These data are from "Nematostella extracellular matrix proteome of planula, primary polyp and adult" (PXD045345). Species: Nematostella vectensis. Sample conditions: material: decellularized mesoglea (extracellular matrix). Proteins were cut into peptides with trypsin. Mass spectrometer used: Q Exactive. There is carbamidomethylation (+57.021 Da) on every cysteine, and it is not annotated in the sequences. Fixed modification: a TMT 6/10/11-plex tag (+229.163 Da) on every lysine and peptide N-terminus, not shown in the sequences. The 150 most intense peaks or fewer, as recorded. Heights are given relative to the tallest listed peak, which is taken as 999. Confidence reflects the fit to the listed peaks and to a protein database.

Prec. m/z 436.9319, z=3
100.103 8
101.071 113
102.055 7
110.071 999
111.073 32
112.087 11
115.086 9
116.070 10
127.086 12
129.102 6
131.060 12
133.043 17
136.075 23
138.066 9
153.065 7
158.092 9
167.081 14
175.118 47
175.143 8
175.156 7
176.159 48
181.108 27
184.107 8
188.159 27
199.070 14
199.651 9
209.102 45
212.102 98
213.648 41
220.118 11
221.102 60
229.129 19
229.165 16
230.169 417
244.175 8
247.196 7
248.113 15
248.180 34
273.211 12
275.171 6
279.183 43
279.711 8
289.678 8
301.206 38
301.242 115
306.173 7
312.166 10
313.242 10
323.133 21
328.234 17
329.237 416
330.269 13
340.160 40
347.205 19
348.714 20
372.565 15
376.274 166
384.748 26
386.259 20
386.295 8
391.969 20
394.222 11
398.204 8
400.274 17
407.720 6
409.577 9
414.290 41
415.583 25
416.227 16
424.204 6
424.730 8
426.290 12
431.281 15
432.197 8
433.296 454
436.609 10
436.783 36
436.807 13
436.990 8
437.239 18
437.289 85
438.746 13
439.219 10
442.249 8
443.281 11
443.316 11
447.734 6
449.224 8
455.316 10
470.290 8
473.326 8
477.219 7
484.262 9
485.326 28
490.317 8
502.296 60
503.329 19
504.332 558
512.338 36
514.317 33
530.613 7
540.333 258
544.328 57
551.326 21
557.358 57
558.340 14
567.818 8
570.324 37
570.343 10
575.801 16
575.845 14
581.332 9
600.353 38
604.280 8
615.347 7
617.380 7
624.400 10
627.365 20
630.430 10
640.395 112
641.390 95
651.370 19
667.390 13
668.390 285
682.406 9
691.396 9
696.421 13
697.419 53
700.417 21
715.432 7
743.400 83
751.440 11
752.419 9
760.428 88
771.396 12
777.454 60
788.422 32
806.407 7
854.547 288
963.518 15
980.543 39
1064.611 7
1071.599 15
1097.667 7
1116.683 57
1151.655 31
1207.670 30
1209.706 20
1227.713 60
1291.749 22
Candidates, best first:
* VPNQHAGK (prob. 99%)
Chemical formula: C52[13C]8H99N15[15N]2O15 | Calculated mass: 1307.7716 Da | Explained intensity: 62% | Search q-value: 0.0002 | Source protein: Calponin-homology (CH) domain-containing protein (NEMVEDRAFT_v1g197793, A7RIX2) | Residues: 1555-1562 | Protein's organism: Nematostella vectensis | Observed mass: 1307.774 Da
Annotated peaks: 101.071 [Q immonium], 110.071 [H immonium], 111.073 [H immonium M+1], 181.108 [int HA-CO], 184.107 [int PN-CO], 209.102 [int HA], 212.102 [int PN], 230.169 [whole tag], 301.242 [a1], 329.237 [b1], 340.160 [int PNQ], 376.274 [y1], 394.222 [b5-H2O(2+)], 426.290 [b2], 433.296 [y2], 438.746 [b6(2+)], 442.249 [y6(2+)], 477.219 [int PNQH], 504.332 [y3], 512.338 [a3], 540.333 [b3], 640.395 [a4], 641.390 [y4], 651.370 [b4-NH3], 668.390 [b4], 752.419 [y5-NH3], 788.422 [b5-NH3], 963.518 [y7-NH3], 980.543 [y7]